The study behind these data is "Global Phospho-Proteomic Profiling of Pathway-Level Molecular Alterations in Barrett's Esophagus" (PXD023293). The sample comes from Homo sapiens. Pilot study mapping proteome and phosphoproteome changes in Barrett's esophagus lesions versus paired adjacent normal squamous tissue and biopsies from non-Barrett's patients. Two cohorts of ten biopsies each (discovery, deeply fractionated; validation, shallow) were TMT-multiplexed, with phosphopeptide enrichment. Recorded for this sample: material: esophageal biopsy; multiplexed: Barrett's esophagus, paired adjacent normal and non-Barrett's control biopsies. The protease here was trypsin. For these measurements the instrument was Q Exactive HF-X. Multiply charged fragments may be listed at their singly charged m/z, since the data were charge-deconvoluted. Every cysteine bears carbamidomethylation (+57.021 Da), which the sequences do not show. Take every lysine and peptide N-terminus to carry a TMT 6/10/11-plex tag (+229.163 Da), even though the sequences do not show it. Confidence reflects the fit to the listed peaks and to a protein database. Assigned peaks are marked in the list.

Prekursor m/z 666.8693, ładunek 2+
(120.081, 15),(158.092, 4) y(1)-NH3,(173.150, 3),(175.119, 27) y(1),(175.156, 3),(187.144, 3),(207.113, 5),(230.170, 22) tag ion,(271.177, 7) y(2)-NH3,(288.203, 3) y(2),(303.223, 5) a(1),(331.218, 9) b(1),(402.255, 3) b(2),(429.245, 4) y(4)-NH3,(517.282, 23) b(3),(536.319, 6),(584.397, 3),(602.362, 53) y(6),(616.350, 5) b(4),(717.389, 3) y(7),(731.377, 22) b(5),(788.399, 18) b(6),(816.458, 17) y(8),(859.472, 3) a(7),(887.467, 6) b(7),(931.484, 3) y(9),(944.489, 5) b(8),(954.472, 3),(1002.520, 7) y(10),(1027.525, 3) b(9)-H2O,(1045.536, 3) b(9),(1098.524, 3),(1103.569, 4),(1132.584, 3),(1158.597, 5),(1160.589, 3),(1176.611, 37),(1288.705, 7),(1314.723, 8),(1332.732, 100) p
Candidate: TADVDGVGTLR
Estimated confidence: very strong, 99%
Alternative assignments: none found
Modified residues: only the fixed ones
Calculated mass: 1331.7248 Da
Error: -0.6 ppm
Matched intensity: 76%
Bond coverage: 10 of 10
Protein: GDP-mannose 4,6 dehydratase (GMDS, O60547)
Neutral mass: 1331.724 Da